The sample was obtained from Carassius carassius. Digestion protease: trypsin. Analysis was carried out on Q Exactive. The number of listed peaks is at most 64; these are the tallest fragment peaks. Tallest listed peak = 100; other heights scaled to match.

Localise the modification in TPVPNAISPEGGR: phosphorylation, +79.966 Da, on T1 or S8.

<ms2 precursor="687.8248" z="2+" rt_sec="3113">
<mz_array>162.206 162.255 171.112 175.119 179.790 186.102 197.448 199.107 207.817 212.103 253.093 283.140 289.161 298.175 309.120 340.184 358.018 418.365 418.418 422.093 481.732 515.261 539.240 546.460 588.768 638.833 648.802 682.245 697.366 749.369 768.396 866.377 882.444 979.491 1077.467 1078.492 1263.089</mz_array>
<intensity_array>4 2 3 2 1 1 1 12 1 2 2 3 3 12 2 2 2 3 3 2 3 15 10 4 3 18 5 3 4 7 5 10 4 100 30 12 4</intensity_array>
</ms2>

The modified site is S8, giving TPVPNAIS(ph)PEGGR. Modification at S8 explains b2 at 199.107, b3 at 298.175 and y10 at 1077.467; modification at T1 does not.

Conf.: almost certain, 99%
Interpreted peaks: 171.112 a2; 175.119 y1; 199.107 b2; 212.103 PN internal; 283.140 PNA internal; 289.161 y3; 298.175 b3; 515.261 y5; 539.240 y10++; 588.768 y11++; 638.833 p-H3PO4++; 682.245 y6; 697.366 y7-H3PO4; 768.396 y8-H3PO4; 866.377 y8; 882.444 y9-H3PO4; 979.491 y10-H3PO4; 1077.467 y10